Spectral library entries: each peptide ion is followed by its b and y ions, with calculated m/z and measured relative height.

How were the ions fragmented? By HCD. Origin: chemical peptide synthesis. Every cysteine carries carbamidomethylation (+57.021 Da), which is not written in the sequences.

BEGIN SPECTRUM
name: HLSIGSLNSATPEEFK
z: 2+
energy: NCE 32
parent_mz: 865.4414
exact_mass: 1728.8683
peak_mz	norm. int.	Annotation
1592.817	0.04	y15+
1479.733	0.53	y14+
1436.702	0.07	b14+
1392.701	0.11	y13+
1279.616	0.29	y12+
1222.595	0.09	y11+
1135.563	0.04	y10+
1081.564	0.12	b11+
1022.479	0.10	y9+
980.516	0.07	b10+
909.479	0.03	b9+
908.436	0.11	y8+
822.447	0.06	b8+
821.404	0.08	y7+
750.367	0.23	y6+
708.404	0.06	b7+
649.319	0.79	y5+
595.320	0.07	b6+
508.288	0.06	b5+
451.266	0.05	b4+
423.224	0.06	y3+
338.182	0.17	b3+
294.181	0.23	y2+
251.150	1.00	b2+
147.113	0.11	y1+
END SPECTRUM

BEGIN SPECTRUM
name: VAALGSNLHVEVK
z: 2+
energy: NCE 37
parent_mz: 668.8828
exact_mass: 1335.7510
peak_mz	norm. int.	Annotation
1237.690	0.03	y12+
1166.653	0.08	y11+
1095.616	0.10	y10+
1091.584	0.03	b11+
982.532	0.41	y9+
962.542	0.01	b10+
925.510	0.08	y8+
863.473	0.05	b9+
838.478	0.06	y7+
726.414	0.01	b8+
724.435	0.07	y6+
619.349	0.01	y12++
613.330	0.01	b7+
611.351	0.23	y5+
583.830	0.01	y11++
548.311	0.06	y10++
491.769	0.07	y9++
474.292	0.14	y4+
463.259	0.03	y8++
419.743	0.01	y7++
375.224	0.09	y3+
355.234	0.01	b4+
246.181	0.17	y2+
242.150	0.70	b3+
171.113	1.00	b2+
147.113	0.17	y1+
END SPECTRUM

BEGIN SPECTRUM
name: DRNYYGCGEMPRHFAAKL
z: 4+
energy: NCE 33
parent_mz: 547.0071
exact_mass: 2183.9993
peak_mz	norm. int.	Annotation
1256.657	0.02	y11+
1070.593	0.03	y9+
939.552	0.05	y8+
769.326	0.19	b6+
737.358	0.29	y13++
712.305	0.12	b5+
708.847	0.14	y12++
628.832	0.30	y11++
600.321	0.06	y10++
549.242	1.00	b4+
546.230	0.04	b13+++
535.800	0.12	y9++
472.901	0.05	y12+++
470.280	0.14	y8++
419.557	0.03	y11+++
402.271	0.04	y4+
386.178	0.31	b3+
357.536	0.02	y9+++
331.234	0.10	y3+
272.135	0.05	b2+
260.197	0.25	y2+
132.102	0.61	y1+
END SPECTRUM

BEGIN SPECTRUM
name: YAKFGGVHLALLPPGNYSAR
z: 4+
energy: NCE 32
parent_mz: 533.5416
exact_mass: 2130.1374
peak_mz	norm. int.	Annotation
1270.731	0.05	b12+
1158.627	0.04	y11+
1157.647	0.06	b11+
1044.562	0.04	b10+
973.525	0.01	b9+
861.421	0.08	y8+
860.441	0.04	b8+
818.454	0.01	b16++
811.444	0.02	y16++
764.369	0.92	y7+
723.382	0.03	b7+
684.395	0.02	b13++
667.316	0.44	y6+
635.869	0.38	b12++
610.294	0.20	y5+
579.327	0.88	b11++
544.298	0.02	y10++
522.785	1.00	b10++
510.271	0.02	b4+
496.251	0.17	y4+
487.266	0.25	b9++
431.214	0.52	y8++
430.724	0.24	b8++
382.688	0.18	y7++
363.203	0.02	b3+
333.188	0.17	y3+
305.651	0.01	y5++
248.629	0.02	y4++
246.156	0.03	y2+
235.108	0.09	b2+
175.119	0.09	y1+
END SPECTRUM

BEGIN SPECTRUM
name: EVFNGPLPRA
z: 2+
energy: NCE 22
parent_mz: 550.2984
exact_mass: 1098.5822
peak_mz	norm. int.	Annotation
970.547	0.01	y9+
871.478	0.67	y8+
854.441	0.10	b8+
757.388	0.07	b7+
724.410	0.52	y7+
610.367	0.81	y6+
553.346	0.67	y5+
547.251	0.14	b5+
505.775	0.03	b9++
490.230	0.10	b4+
485.777	0.05	y9++
456.293	0.05	y4+
436.243	0.40	y8++
376.187	0.12	b3+
362.709	0.09	y7++
343.209	1.00	y3+
305.687	0.01	y6++
277.176	0.02	y5++
246.156	0.07	y2+
229.118	0.45	b2+
END SPECTRUM

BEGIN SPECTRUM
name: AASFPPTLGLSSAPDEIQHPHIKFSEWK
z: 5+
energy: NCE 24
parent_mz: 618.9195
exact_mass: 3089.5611
peak_mz	norm. int.	Annotation
1068.529	0.03	y18++
1025.013	0.03	y17++
945.979	0.35	y15++
905.469	0.08	y24+++
897.452	0.06	y14++
842.441	0.16	b9+
824.430	0.11	y6+
785.419	0.06	b8+
775.417	0.06	y12++
769.390	0.16	y20+++
750.383	0.16	y19+++
718.875	0.05	y11++
712.688	0.42	y18+++
683.678	0.18	y17+++
672.335	0.10	b7+
654.667	0.25	y16+++
630.988	1.00	y15+++
586.317	0.08	y9++
560.295	0.05	y13+++
474.235	0.05	b5+
412.719	0.04	y6++
377.182	0.03	b4+
333.192	0.10	y2+
230.114	0.08	b3+
147.113	0.05	y1+
143.081	0.22	b2+
END SPECTRUM